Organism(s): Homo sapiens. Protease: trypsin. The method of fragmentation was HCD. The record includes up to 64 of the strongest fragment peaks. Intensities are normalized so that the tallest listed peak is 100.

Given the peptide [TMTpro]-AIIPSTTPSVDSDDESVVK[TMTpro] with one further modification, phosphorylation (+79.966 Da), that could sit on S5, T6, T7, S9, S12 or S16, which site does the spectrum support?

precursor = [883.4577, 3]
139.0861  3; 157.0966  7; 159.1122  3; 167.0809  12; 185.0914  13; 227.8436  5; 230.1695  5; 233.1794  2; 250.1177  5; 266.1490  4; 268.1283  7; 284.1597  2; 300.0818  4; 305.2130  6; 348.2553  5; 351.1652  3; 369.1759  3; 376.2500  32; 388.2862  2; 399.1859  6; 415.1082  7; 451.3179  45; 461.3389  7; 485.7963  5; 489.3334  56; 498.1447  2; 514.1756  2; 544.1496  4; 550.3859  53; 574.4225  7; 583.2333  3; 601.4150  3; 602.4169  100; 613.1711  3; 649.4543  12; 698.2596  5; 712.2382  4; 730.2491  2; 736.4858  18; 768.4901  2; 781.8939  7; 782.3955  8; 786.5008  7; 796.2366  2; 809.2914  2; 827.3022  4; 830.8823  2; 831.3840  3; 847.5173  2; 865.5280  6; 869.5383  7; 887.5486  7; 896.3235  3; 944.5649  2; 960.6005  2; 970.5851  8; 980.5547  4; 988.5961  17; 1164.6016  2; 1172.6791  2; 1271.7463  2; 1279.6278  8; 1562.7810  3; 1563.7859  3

b9 at 1172.6791 and b10 at 1271.7463 can be explained by S12 but not by S9. Placement on S12 fits y4 at 736.4858, y5 at 865.5280 and y6 at 980.5547; placement on S16 does not. When tested against b7 at 988.5961, b9 at 1172.6791 and b10 at 1271.7463, the placement at S12 holds and the placement at T7 does not. S12 is the site: [TMTpro]-AIIPSTTPSVDS[Phospho]DDESVVK[TMTpro].

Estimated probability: 99%
Fragment assignments: y1 at 451.3179; y2 at 550.3859; y3 at 649.4543; y4 at 736.4858; y5 at 865.5280; y6 at 980.5547; y12^2 at 830.8823; b1 at 376.2500; b2 at 489.3334; b3 at 602.4169; b5 at 786.5008; b6 at 887.5486; b7 at 988.5961; b9 at 1172.6791; b10 at 1271.7463; y5-H2O at 847.5173; y8-H3PO4 at 1164.6016; y9-H3PO4 at 1279.6278; y12-H3PO4 at 1562.7810; y12-H3PO4^2 at 781.8939; b5-H2O at 768.4901; b6-H2O at 869.5383; b7-H2O at 970.5851; a1 at 348.2553; a2 at 461.3389; a3 at 574.4225; a7 at 960.6005; int(PS-CO) at 157.0966; int(PS-H2O) at 167.0809; int(PS) at 185.0914; int(PSV-H2O) at 266.1490; int(PSV) at 284.1597; int(PSVD) at 399.1859; whole tag at 305.2130; y12-H3PO4^2 13C at 782.3955; y12^2 13C at 831.3840; y12-H3PO4 13C at 1563.7859